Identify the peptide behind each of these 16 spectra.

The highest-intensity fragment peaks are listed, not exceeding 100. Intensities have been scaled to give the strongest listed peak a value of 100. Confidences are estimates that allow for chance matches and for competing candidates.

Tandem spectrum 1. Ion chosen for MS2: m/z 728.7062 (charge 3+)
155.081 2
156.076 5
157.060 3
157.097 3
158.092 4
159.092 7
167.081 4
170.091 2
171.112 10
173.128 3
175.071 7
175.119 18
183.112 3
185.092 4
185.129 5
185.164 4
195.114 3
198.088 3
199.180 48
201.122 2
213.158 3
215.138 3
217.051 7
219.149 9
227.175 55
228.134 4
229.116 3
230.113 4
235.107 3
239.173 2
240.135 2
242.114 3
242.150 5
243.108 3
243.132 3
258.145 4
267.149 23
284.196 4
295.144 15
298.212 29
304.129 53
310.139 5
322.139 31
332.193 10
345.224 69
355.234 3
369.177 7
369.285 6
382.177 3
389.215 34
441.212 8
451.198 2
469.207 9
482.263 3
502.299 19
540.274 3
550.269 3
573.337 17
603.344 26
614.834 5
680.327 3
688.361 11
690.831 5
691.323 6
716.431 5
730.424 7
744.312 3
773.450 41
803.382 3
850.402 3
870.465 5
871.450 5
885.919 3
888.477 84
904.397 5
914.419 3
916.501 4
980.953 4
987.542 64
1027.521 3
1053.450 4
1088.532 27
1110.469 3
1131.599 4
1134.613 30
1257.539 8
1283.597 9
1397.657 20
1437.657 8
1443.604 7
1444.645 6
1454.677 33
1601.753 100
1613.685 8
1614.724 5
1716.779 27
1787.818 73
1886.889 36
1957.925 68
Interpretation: LLAVADFGPPDERDDLDGLR
Certainty: very high, 99%
Monoisotopic mass: 2183.0859 Da; Mass error: +5.0 ppm; Neutral mass: 2183.097 Da; Stretches of unproven order: P9-D11, E12-R13, L16-D17, G18-L19
Annotated peaks: {"155.081": "int GP", "158.092": "y(1)-17", "171.112": "int AV", "175.119": "y(1)", "185.129": "int LA", "195.114": "int PP", "199.180": "a(2)", "201.122": "int DL-28", "227.175": "b(2)", "229.116": "int DL", "242.150": "int AVA", "284.196": "int LAV", "298.212": "b(3)", "310.139": "int PPD", "345.224": "y(3)", "355.234": "int LAVA", "573.337": "y(5)", "688.361": "y(6)", "803.382": "y(7)", "1088.532": "y(9)", "1397.657": "y(12)", "1437.657": "y(13)-17", "1454.677": "y(13)", "1601.753": "y(14)", "1716.779": "y(15)", "1787.818": "y(16)", "1886.889": "y(17)", "1957.925": "y(18)"}

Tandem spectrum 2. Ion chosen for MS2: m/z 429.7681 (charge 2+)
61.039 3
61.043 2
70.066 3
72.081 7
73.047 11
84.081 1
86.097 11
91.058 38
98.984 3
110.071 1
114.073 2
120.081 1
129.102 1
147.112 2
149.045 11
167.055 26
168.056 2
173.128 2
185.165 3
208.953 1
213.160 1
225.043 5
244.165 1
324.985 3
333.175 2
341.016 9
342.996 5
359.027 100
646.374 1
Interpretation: VLLSLGEK
Certainty: high, 90%
Monoisotopic mass: 857.5222 Da; Mass error: -0.7 ppm; Neutral mass: 857.522 Da; Stretches of unproven order: V1-L2, L3-L5, G6-E7
Annotated peaks: {"72.081": "imm. V", "84.081": "imm. K-17", "86.097": "imm. L/I", "129.102": "y(1)-18", "147.112": "y(1)", "185.165": "a(2)", "213.160": "b(2)", "333.175": "y(3)", "646.374": "y(6)"}

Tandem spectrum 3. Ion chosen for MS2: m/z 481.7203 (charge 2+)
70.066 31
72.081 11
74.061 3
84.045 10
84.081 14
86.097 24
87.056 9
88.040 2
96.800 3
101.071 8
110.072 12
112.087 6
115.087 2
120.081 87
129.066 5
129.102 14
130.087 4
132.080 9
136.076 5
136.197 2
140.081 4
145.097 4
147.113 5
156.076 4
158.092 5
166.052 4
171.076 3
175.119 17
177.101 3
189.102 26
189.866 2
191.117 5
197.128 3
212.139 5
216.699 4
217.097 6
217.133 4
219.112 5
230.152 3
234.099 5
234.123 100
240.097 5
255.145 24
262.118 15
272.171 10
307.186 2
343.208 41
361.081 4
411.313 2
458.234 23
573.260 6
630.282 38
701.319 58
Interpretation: AGFGGDDAPR
Certainty: very high, 99%
Monoisotopic mass: 961.4254 Da; Mass error: +0.7 ppm; Neutral mass: 961.426 Da; Stretches of unproven order: A1-G2, F3-G4
Annotated peaks: {"70.066": "imm. P", "88.040": "imm. D", "101.071": "a(2)", "112.087": "imm. R-17", "120.081": "imm. F", "129.066": "b(2)", "158.092": "y(1)-17", "175.119": "y(1)", "255.145": "y(2)-17", "262.118": "int GFG", "272.171": "y(2)", "343.208": "y(3)", "458.234": "y(4)", "573.260": "y(5)", "630.282": "y(6)"}

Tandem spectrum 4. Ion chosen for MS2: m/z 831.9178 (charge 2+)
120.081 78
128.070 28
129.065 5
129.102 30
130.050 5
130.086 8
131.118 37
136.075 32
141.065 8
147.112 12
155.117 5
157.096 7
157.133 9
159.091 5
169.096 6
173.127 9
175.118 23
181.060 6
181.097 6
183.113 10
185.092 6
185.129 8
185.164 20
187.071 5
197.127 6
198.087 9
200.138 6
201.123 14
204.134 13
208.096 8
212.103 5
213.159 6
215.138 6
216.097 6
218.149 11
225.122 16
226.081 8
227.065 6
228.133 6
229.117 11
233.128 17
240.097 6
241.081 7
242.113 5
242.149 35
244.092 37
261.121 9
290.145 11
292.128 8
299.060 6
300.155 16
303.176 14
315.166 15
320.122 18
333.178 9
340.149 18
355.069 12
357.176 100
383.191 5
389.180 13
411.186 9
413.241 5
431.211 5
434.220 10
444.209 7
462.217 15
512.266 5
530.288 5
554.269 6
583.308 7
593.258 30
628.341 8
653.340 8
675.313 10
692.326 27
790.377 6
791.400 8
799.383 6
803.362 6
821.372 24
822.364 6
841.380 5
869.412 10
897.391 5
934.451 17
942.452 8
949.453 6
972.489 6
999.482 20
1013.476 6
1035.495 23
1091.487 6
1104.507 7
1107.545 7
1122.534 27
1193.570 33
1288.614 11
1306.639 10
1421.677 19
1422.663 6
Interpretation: LQDLASTIEVMEEGK
Certainty: very high, 99%
Monoisotopic mass: 1661.8182 Da; Mass error: +1.7 ppm; Neutral mass: 1661.821 Da; Stretches of unproven order: L1-Q2
Annotated peaks: {"129.102": "y(1)-18", "130.086": "y(1)-17", "147.112": "y(1)", "204.134": "y(2)", "225.122": "b(2)-17", "242.149": "b(2)", "300.155": "int DLA", "315.166": "y(3)-18", "333.178": "y(3)", "340.149": "b(3)-17", "357.176": "b(3)", "411.186": "y(7)^2", "431.211": "int STIE", "444.209": "y(4)-18", "462.217": "y(4)", "593.258": "y(5)", "692.326": "y(6)", "803.362": "y(7)-18", "821.372": "y(7)", "934.451": "y(8)", "1035.495": "y(9)", "1122.534": "y(10)", "1193.570": "y(11)", "1306.639": "y(12)", "1421.677": "y(13)"}

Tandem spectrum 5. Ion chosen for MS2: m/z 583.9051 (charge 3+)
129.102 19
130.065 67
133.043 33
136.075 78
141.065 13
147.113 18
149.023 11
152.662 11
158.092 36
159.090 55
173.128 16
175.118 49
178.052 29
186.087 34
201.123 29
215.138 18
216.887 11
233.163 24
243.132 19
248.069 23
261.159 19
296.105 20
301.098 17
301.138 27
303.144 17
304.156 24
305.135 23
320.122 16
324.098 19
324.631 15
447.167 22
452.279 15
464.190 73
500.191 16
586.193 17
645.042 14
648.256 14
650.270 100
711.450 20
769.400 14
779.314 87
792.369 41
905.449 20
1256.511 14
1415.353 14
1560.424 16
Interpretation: NASC(cam)YFDIEWC(cam)ER
Certainty: very high, 99%
Monoisotopic mass: 1748.6923 Da; Mass error: +0.7 ppm; Neutral mass: 1748.693 Da; Stretches of unproven order: N1-A2, S3-I8, C11-E12
Annotated peaks: {"133.043": "imm. C(cam)", "136.075": "imm. Y", "158.092": "a(2)", "159.090": "imm. W", "175.118": "y(1)", "186.087": "b(2)", "215.138": "int IE-28", "243.132": "int IE", "248.069": "int SC(cam)", "296.105": "int C(cam)Y-28", "324.098": "int C(cam)Y", "447.167": "y(3)-17", "464.190": "y(3)", "586.193": "int C(cam)YFD", "650.270": "y(4)", "779.314": "y(5)"}

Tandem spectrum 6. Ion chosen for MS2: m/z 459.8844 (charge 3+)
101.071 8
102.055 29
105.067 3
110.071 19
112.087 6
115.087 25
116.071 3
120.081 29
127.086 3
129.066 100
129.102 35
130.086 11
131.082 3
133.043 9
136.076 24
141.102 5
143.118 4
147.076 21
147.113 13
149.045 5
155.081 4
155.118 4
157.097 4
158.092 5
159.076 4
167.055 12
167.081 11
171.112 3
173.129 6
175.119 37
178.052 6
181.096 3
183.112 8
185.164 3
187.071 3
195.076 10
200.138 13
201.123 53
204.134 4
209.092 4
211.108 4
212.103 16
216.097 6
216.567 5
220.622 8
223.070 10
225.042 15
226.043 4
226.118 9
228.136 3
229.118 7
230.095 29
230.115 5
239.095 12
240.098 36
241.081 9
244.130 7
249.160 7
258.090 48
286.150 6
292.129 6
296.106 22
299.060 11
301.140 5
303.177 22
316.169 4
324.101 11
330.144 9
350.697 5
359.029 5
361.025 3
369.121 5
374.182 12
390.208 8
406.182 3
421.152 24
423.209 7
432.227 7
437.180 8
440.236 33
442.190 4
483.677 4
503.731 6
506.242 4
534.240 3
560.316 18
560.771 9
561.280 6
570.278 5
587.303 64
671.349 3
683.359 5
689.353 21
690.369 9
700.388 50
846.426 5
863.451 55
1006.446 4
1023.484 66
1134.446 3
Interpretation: EQPC(cam)YIFHQR
Certainty: very high, 99%
Monoisotopic mass: 1376.6296 Da; Mass error: +1.3 ppm; Neutral mass: 1376.631 Da; Stretches of unproven order: E1-Q2
Annotated peaks: {"101.071": "imm. Q", "102.055": "a(1)", "110.071": "imm. H", "112.087": "imm. R-17", "120.081": "imm. F", "133.043": "imm. C(cam)", "136.076": "imm. Y", "158.092": "y(1)-17", "175.119": "y(1)", "220.622": "y(3)^2", "226.118": "int QP", "230.095": "int PC(cam)-28", "230.115": "a(2)", "240.098": "b(2)-18", "241.081": "b(2)-17", "258.090": "int PC(cam)", "286.150": "y(2)-17", "296.106": "int C(cam)Y-28", "303.177": "y(2)", "324.101": "int C(cam)Y", "350.697": "y(5)^2", "374.182": "y(8)^3", "421.152": "int PC(cam)Y", "423.209": "y(3)-17", "432.227": "y(6)^2", "440.236": "y(3)", "503.731": "y(7)-17^2", "534.240": "int PC(cam)YI", "560.771": "y(8)^2", "561.280": "int YIFH", "570.278": "y(4)-17", "587.303": "y(4)", "683.359": "y(5)-17", "700.388": "y(5)", "846.426": "y(6)-17", "863.451": "y(6)", "1006.446": "y(7)-17", "1023.484": "y(7)"}

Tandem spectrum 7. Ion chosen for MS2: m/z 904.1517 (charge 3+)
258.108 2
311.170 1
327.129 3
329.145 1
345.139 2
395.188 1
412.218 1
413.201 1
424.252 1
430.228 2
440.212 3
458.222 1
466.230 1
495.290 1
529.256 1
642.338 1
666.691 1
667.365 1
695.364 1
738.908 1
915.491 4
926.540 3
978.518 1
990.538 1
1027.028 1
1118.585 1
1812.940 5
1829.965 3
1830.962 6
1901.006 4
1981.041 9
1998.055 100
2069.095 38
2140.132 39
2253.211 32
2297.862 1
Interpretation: GAESILAAPAPQQHQERPGAVAIGSVR
Certainty: high, 90%
Monoisotopic mass: 2709.4311 Da; Mass error: +0.8 ppm; Neutral mass: 2709.433 Da; Stretches of unproven order: G1-E3, H14-R17, P18-R27
Annotated peaks: {"258.108": "b(3)", "311.170": "int AAPA", "327.129": "b(4)-18", "345.139": "b(4)", "430.228": "a(5)", "440.212": "b(5)-18", "458.222": "b(5)", "642.338": "b(7)", "695.364": "b(8)-18", "738.908": "y(14)^2", "915.491": "y(17)^2", "926.540": "y(10)", "978.518": "b(11)", "1812.940": "y(17)-17", "1829.965": "y(17)", "1830.962": "y(17) isotope", "1901.006": "y(18)", "1981.041": "y(19)-17", "1998.055": "y(19)", "2069.095": "y(20)", "2140.132": "y(21)", "2253.211": "y(22)"}

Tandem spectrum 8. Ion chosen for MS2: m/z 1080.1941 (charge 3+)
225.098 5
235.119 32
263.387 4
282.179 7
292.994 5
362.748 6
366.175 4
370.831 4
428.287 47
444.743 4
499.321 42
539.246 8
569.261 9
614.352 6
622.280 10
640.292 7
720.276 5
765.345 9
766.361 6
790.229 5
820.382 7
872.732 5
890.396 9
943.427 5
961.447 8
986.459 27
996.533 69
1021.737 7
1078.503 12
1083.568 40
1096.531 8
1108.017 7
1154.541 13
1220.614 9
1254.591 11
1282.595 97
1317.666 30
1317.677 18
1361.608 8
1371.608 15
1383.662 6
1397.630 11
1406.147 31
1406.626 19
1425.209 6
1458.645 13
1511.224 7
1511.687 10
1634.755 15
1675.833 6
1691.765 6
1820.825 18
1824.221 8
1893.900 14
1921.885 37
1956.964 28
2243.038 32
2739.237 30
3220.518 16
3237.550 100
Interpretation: GENEETLGRPAQPPSAGETPHSPGVEDAPIAK
Certainty: high, 90%
Monoisotopic mass: 3237.5538 Da; Mass error: +2.1 ppm; Neutral mass: 3237.560 Da; Stretches of unproven order: G1-R9, P10-A11, P13-S15, G17-E18, P23-E26, P29-I30, A31-K32
Annotated peaks: {"225.098": "int HS", "235.119": "int PH", "282.179": "int API", "428.287": "y(4)", "499.321": "y(5)", "539.246": "int PPSAGE", "569.261": "b(11)-17^2", "614.352": "y(6)", "961.447": "b(19)^2", "986.459": "b(9)", "996.533": "y(10)", "1078.503": "b(21)^2", "1083.568": "y(11)", "1154.541": "b(11)", "1220.614": "y(12)", "1282.595": "b(12)", "1317.677": "y(13)", "1361.608": "b(27)-18^2", "1397.630": "b(28)-17^2", "1406.147": "b(28)^2", "1511.224": "b(30)^2", "1634.755": "b(16)", "1675.833": "y(17)", "1820.825": "b(18)", "1893.900": "a(19)", "1921.885": "b(19)", "1956.964": "y(20)", "2243.038": "b(22)"}

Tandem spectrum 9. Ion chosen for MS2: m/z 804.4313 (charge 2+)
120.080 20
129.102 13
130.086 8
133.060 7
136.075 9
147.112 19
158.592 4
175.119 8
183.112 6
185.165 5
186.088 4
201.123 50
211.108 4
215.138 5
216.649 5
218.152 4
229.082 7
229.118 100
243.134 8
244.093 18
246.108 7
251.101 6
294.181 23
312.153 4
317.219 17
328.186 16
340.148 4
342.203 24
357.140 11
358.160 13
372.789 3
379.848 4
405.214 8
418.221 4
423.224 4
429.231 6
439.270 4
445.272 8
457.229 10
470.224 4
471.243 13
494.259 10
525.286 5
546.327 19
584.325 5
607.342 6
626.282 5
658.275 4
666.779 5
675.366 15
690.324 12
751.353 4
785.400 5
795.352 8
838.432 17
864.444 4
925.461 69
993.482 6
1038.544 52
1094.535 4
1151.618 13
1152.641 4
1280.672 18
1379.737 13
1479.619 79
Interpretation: VEVELLSYETQGLK
Certainty: very high, 99%
Monoisotopic mass: 1606.8454 Da; Mass error: +1.6 ppm; Neutral mass: 1606.848 Da; Stretches of unproven order: V1-E2, G12-L13
Annotated peaks: {"129.102": "y(1)-18", "130.086": "y(1)-17", "136.075": "imm. Y", "147.112": "y(1)", "186.088": "int QG", "201.123": "a(2)", "211.108": "b(2)-18", "215.138": "int EL-28", "229.118": "b(2)", "243.134": "int EL", "251.101": "int SY", "317.219": "y(3)", "328.186": "b(3)", "340.148": "int EVE-18", "342.203": "int VEL", "358.160": "int EVE", "429.231": "a(4)", "445.272": "y(4)", "457.229": "b(4)", "471.243": "int EVEL", "546.327": "y(5)", "675.366": "y(6)", "838.432": "y(7)", "925.461": "y(8)", "1038.544": "y(9)", "1151.618": "y(10)", "1280.672": "y(11)", "1379.737": "y(12)"}

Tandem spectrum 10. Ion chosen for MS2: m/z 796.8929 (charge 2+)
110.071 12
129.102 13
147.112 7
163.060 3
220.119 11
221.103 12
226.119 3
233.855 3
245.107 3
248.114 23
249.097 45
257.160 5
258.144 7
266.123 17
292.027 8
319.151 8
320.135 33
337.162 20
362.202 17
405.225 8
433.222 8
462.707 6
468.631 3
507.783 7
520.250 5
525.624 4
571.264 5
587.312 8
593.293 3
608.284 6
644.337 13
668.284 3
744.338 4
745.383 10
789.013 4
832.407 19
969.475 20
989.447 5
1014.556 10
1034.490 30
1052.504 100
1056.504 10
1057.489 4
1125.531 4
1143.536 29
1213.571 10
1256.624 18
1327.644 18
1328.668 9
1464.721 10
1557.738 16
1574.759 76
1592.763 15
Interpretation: QHALSSHSTGPQSQK
Certainty: very high, 99%
Monoisotopic mass: 1591.7703 Da; Mass error: +0.6 ppm; Neutral mass: 1591.771 Da; Stretches of unproven order: P11-Q12, S13-Q14
Annotated peaks: {"110.071": "imm. H", "129.102": "y(1)-18", "147.112": "y(1)", "226.119": "int PQ", "248.114": "b(2)-18", "249.097": "b(2)-17", "257.160": "y(2)-18", "258.144": "y(2)-17", "266.123": "b(2)", "319.151": "b(3)-18", "320.135": "b(3)-17", "337.162": "b(3)", "362.202": "y(3)", "433.222": "b(4)-17", "520.250": "b(5)-17", "587.312": "y(5)", "644.337": "y(6)", "744.338": "b(7)-17", "745.383": "y(7)", "832.407": "y(8)", "969.475": "y(9)", "989.447": "b(10)-17", "1056.504": "y(10)", "1125.531": "y(11)-18", "1143.536": "y(11)", "1213.571": "b(12)-18", "1256.624": "y(12)", "1327.644": "y(13)", "1464.721": "y(14)"}

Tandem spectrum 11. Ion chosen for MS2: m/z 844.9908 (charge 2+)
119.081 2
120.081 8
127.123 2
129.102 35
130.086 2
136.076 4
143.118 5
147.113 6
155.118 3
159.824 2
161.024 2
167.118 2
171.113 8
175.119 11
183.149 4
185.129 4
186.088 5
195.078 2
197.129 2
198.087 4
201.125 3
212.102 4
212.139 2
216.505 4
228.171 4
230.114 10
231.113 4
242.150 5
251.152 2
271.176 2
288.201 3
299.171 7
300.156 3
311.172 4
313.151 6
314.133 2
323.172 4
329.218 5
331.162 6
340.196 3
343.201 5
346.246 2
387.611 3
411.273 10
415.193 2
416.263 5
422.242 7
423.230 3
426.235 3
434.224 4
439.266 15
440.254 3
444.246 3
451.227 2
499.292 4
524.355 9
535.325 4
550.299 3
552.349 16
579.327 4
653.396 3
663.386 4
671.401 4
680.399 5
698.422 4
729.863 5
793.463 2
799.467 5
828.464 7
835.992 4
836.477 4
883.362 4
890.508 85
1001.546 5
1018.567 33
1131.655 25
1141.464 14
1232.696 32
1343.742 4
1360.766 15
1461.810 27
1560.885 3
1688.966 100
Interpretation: KVTQTLQPTLYQIR
Certainty: very high, 99%
Monoisotopic mass: 1687.9621 Da; Mass error: +2.9 ppm; Neutral mass: 1687.967 Da; Stretches of unproven order: none
Annotated peaks: {"136.076": "imm. Y", "175.119": "y(1)", "201.125": "int VT", "212.102": "int TQ-18", "228.171": "b(2)", "230.114": "int TQ", "242.150": "int LQ", "271.176": "y(2)-17", "288.201": "y(2)", "313.151": "int TQT-18", "329.218": "b(3)", "331.162": "int TQT", "343.201": "int QTL", "416.263": "y(3)", "439.266": "b(4)-18", "440.254": "b(4)-17", "444.246": "int TQTL", "499.292": "b(9)^2", "579.327": "y(4)", "653.396": "b(6)-18", "671.401": "b(6)", "793.463": "y(6)", "799.467": "b(7)", "835.992": "prec-18^2", "836.477": "prec-17^2", "890.508": "y(7)", "1001.546": "y(8)-17", "1018.567": "y(8)", "1131.655": "y(9)", "1232.696": "y(10)", "1343.742": "y(11)-17", "1360.766": "y(11)", "1461.810": "y(12)", "1560.885": "y(13)", "1688.966": "prec"}

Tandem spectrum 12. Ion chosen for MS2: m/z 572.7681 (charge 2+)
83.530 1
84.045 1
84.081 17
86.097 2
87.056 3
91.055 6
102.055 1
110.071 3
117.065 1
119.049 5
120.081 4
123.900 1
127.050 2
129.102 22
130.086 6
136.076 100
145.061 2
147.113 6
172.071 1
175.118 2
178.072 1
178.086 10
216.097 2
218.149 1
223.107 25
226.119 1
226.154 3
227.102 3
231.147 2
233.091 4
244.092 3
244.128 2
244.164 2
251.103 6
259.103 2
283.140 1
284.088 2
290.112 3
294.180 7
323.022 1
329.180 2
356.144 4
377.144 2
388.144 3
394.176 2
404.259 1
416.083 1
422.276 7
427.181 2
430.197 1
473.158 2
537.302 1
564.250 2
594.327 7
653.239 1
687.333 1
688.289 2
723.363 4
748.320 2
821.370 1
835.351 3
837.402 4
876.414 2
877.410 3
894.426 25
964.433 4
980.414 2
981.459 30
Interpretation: YSGNEGDKFK
Certainty: very high, 99%
Monoisotopic mass: 1143.5197 Da; Mass error: +1.7 ppm; Neutral mass: 1143.522 Da; Stretches of unproven order: none
Annotated peaks: {"84.045": "imm. E-18", "84.081": "imm. K-17", "87.056": "imm. N", "102.055": "imm. E", "117.065": "int SG-28", "120.081": "imm. F", "127.050": "int SG-18", "129.102": "y(1)-18", "130.086": "y(1)-17", "136.076": "imm. Y", "145.061": "int SG", "147.113": "y(1)", "172.071": "int GN", "216.097": "int NE-28", "223.107": "a(2)", "233.091": "b(2)-18", "244.092": "int NE", "244.128": "int DK", "251.103": "b(2)", "259.103": "int SGN", "290.112": "b(3)-18", "294.180": "y(2)", "388.144": "int SGNE", "422.276": "y(3)", "537.302": "y(4)", "564.250": "prec-17^2", "594.327": "y(5)", "723.363": "y(6)", "837.402": "y(7)", "876.414": "y(8)-18", "877.410": "y(8)-17", "894.426": "y(8)", "964.433": "y(9)-17", "980.414": "b(9)-18", "981.459": "y(9)"}

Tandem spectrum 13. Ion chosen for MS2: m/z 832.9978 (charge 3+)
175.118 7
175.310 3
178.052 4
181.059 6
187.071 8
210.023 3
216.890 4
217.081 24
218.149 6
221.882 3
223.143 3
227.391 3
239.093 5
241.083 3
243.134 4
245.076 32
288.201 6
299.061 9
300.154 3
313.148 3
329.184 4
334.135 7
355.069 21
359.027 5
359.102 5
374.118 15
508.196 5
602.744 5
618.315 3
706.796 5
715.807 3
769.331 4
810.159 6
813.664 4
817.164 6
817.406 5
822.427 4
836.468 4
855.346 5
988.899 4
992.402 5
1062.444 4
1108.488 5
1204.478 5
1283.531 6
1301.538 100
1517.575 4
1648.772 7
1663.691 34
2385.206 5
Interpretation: DEEFGELC(cam)SEPPDHSEC(cam)TSGSK
Certainty: high, 90%
Monoisotopic mass: 2495.9693 Da; Mass error: +0.9 ppm; Neutral mass: 2495.972 Da; Stretches of unproven order: D1-E2, G5-E10, P12-D13, S15-K22
Annotated peaks: {"187.071": "int GE", "217.081": "a(2)", "243.134": "int EL", "245.076": "b(2)", "300.154": "int GEL", "374.118": "b(3)", "602.744": "y(11)^2", "706.796": "y(13)-18^2", "855.346": "y(8)", "988.899": "y(18)^2", "992.402": "y(9)", "1062.444": "y(19)^2", "1204.478": "y(11)", "1283.531": "y(12)-18", "1301.538": "y(12)"}

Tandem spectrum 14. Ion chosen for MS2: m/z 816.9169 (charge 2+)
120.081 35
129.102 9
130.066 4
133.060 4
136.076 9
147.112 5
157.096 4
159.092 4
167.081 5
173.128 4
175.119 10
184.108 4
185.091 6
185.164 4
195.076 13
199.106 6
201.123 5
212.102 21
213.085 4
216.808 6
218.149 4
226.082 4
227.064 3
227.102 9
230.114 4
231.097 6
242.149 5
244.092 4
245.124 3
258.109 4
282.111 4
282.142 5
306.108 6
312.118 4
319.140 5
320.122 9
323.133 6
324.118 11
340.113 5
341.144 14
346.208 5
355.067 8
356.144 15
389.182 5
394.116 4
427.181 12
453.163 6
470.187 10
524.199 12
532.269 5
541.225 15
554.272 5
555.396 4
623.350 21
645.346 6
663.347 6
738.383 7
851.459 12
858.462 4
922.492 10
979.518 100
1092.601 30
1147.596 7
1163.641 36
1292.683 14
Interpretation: NPEEAIGALDFTLSR
Certainty: very high, 99%
Monoisotopic mass: 1631.8155 Da; Mass error: +2.3 ppm; Neutral mass: 1631.819 Da; Stretches of unproven order: N1-P2, F11-S14
Annotated peaks: {"120.081": "imm. F", "173.128": "int LS-28", "175.119": "y(1)", "184.108": "a(2)", "195.076": "b(2)-17", "199.106": "int PE-28", "201.123": "int LS", "212.102": "b(2)", "227.102": "int PE", "242.149": "int AIG", "245.124": "y(2)-17", "323.133": "b(3)-18", "324.118": "b(3)-17", "341.144": "b(3)", "356.144": "int PEE", "427.181": "int PEEA", "453.163": "b(4)-17", "470.187": "b(4)", "524.199": "b(5)-17", "541.225": "b(5)", "623.350": "y(5)", "738.383": "y(6)", "851.459": "y(7)", "922.492": "y(8)", "979.518": "y(9)", "1092.601": "y(10)", "1163.641": "y(11)", "1292.683": "y(12)"}

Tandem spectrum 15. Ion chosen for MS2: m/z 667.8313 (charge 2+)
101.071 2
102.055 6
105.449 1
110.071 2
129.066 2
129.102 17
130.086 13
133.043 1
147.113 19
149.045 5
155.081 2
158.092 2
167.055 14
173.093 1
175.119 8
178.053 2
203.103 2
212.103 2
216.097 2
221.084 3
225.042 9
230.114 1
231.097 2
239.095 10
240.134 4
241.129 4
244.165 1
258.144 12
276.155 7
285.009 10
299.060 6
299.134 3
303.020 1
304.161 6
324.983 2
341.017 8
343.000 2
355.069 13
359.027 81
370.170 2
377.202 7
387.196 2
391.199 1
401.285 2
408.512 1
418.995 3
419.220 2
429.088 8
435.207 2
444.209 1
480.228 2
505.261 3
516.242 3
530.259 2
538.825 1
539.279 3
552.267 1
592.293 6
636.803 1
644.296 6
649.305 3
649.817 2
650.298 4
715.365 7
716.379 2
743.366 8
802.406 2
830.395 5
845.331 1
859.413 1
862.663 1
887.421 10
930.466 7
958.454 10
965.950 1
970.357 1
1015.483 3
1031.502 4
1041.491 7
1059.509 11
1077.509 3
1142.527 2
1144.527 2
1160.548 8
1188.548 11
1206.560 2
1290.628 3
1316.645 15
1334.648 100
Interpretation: TREEQVSGATEK
Certainty: very high, 99%
Monoisotopic mass: 1333.6474 Da; Mass error: +0.5 ppm; Neutral mass: 1333.648 Da; Stretches of unproven order: T1-R2
Annotated peaks: {"101.071": "imm. Q", "102.055": "imm. E", "129.102": "y(1)-18", "130.086": "y(1)-17", "147.113": "y(1)", "212.103": "int GAT-18", "216.097": "int SGA", "230.114": "int GAT", "241.129": "b(2)-17", "258.144": "y(2)-18", "276.155": "y(2)", "370.170": "b(3)-17", "377.202": "y(3)", "387.196": "b(3)", "435.207": "b(8)-18^2", "444.209": "b(8)^2", "505.261": "y(5)", "516.242": "b(4)", "530.259": "b(10)^2", "592.293": "y(6)", "644.296": "b(5)", "743.366": "b(6)", "802.406": "y(8)-17", "830.395": "b(7)", "887.421": "b(8)", "930.466": "y(9)-18", "958.454": "b(9)", "1041.491": "b(10)-18", "1059.509": "b(10)", "1077.509": "y(10)", "1160.548": "a(11)", "1188.548": "b(11)", "1334.648": "prec"}

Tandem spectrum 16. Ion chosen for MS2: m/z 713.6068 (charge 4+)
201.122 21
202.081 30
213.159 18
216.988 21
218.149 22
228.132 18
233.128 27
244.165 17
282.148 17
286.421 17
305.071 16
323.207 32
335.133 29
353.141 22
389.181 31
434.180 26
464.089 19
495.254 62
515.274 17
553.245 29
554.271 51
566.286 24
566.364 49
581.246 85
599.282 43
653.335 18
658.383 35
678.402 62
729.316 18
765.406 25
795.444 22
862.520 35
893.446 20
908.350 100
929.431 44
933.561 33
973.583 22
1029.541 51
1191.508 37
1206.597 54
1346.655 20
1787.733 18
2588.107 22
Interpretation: (pyro)-QQGHFPDDLTSLATTLNPHHPTLEAK
Certainty: high, 90%
Monoisotopic mass: 2850.3937 Da; Mass error: +1.5 ppm; Neutral mass: 2850.398 Da; Stretches of unproven order: Q1-H4, P6-D8, L9-L12, A13-N17, P18-H19, P21-E24, A25-K26
Annotated peaks: {"201.122": "y(2)-17", "218.149": "y(2)", "434.180": "b(4)", "515.274": "y(9)^2", "581.246": "b(5)", "658.383": "y(6)", "765.406": "y(14)^2", "795.444": "y(7)", "908.350": "b(8)", "1029.541": "y(9)", "1191.508": "b(11)-18"}

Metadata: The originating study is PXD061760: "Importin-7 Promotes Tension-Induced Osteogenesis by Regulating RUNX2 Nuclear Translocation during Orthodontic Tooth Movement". The sample originates from Rattus norvegicus. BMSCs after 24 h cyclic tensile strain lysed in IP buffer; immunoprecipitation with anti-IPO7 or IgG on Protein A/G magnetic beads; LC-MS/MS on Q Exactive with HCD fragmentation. Digestion: trypsin. The instrument used was Q Exactive. Multiply charged fragments may be listed at their singly charged m/z, since the data were charge-deconvoluted.